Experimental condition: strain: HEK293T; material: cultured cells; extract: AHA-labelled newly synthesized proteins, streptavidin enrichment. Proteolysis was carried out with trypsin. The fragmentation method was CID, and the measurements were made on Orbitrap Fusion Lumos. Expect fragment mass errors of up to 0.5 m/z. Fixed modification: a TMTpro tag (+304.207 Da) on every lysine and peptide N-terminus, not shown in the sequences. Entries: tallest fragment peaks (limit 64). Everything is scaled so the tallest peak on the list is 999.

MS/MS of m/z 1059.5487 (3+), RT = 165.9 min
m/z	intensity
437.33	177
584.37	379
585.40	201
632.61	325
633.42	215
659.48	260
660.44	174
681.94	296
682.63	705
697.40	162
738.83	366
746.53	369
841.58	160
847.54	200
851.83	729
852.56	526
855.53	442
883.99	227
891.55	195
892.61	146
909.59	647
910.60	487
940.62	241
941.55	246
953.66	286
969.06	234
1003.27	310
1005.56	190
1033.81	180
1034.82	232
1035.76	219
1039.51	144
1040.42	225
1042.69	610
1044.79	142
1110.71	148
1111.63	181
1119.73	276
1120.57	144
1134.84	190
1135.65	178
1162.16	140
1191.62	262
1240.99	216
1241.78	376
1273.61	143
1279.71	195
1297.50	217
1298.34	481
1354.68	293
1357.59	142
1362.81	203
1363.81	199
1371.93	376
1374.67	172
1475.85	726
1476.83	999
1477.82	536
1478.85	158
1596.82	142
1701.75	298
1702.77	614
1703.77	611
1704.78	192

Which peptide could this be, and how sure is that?
#1 QLISYPQEVIPTFDMAVNEIFFDR: confident, 99%

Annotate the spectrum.
437.33: y3
584.37: y4
659.48: b3
697.40: y5
746.53: b4
851.83: y14^2+
891.55: b5-H2O
909.59: b5
940.62: y7
1039.51: y8
1134.84: y19^2+ or b7
1240.99: b19^2+
1241.78: y10
1297.50: b20^2+
1362.81: b9
1363.81: b9 M+1
1475.85: b10
1701.75: y14

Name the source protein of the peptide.
DNA replication licensing factor MCM4 (MCM4, P33991), residues 225 to 248.

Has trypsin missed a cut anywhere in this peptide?
Count: 0.

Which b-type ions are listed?
b3, b4, b5, b9, b10, b19 and b20.

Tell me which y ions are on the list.
y3, y4, y5, y7, y8, y10 and y14.